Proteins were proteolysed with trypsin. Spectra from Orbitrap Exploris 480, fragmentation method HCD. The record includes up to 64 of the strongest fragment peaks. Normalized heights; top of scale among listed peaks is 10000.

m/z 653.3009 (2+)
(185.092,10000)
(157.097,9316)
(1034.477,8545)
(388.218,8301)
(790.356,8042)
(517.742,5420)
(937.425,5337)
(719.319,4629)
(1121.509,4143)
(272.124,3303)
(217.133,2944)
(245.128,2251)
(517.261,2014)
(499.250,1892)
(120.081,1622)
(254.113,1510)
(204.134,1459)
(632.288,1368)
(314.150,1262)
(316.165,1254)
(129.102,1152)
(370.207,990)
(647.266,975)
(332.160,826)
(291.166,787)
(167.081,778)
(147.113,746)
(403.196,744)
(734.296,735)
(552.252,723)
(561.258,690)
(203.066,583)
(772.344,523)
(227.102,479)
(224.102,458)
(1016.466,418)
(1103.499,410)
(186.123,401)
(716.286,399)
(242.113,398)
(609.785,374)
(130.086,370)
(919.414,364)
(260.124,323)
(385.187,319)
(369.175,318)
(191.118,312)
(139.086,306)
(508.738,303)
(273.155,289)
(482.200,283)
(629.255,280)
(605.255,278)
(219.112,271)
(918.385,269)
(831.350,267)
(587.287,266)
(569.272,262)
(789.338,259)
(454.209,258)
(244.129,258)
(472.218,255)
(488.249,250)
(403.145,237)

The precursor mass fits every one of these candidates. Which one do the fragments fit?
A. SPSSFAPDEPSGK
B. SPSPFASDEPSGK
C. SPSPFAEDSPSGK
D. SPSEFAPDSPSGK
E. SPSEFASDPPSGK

Best fit: B
How many b and y ions match? 15 for A, 20 for B, 18 for C, 13 for D and 12 for E.

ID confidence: 99%
Labelled peaks: 185.092 (b2); 157.097 (a2); 1034.477 (y10); 388.218 (y4); 790.356 (y8); 517.742 (y10^2); 937.425 (y9); 719.319 (y7); 1121.509 (y11); 272.124 (b3); 217.133 (internal-PF-CO); 245.128 (internal-PF); 517.261 (y5); 499.250 (y5-H2O); 120.081 (immonium F); 254.113 (b3-H2O); 204.134 (y2); 632.288 (y6); 314.150 (internal-SPF-H2O); 316.165 (internal-PFA); 129.102 (y1-H2O); 370.207 (y4-H2O); 647.266 (internal-PFASDE); 332.160 (internal-SPF); 291.166 (y3); 167.081 (b2-H2O); 147.113 (y1); 403.196 (internal-SPFA); 552.252 (y11-H2O^2); 561.258 (y11^2); 203.066 (internal-SD); 772.344 (y8-H2O); 227.102 (internal-EP); 224.102 (internal-PSG-H2O); 1016.466 (y10-H2O); 1103.499 (y11-H2O); 186.123 (y2-H2O); 242.113 (internal-PSG); 609.785 (y12^2); 130.086 (y1-NH3); 919.414 (y9-H2O); 369.175 (b4); 191.118 (internal-FA-CO); 508.738 (y10-H2O^2); 273.155 (y3-H2O); 219.112 (internal-FA); 918.385 (b9); 587.287 (b6); 569.272 (b6-H2O); 789.338 (b8); 244.129 (a3); 403.145 (internal-ASDE)